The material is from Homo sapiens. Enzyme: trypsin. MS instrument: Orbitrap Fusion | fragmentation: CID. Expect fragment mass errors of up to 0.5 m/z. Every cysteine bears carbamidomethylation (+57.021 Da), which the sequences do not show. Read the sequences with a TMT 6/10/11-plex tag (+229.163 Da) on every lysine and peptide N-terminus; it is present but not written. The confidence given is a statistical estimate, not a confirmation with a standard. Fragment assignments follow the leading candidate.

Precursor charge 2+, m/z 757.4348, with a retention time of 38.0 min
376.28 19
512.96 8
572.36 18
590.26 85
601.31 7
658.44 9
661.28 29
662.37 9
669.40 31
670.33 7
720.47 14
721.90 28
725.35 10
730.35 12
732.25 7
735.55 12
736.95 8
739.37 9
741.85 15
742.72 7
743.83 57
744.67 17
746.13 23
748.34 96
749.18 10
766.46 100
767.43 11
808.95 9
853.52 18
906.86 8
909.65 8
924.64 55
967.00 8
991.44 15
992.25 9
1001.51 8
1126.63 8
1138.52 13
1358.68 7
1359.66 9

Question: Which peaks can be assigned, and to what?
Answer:
376.28 y1 +K
572.36 y3 +PV
669.40 y4 +P
766.46 y5 +P
853.52 y6 +S
924.64 y7 +A
1126.63 y9 +SD
590.26 b4
661.28 b5 +A
1138.52 b10
730.35 b6-H2O
662.37 b5 iso1
670.33 y4 iso1
767.43 y5 iso1

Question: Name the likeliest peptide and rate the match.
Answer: SASDASPPPVK, very high

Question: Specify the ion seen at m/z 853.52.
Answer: The signal at m/z 853.52 corresponds to y6, namely the last 6 residues (SPPPVK), charge 1+.

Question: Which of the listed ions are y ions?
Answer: y1, y3, y4, y5, y6, y7 and y9.

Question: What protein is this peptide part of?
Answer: Basement membrane-specific heparan sulfate proteoglycan core protein (HSPG2, P98160), residues 2044 to 2054.

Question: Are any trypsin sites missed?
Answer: No, none.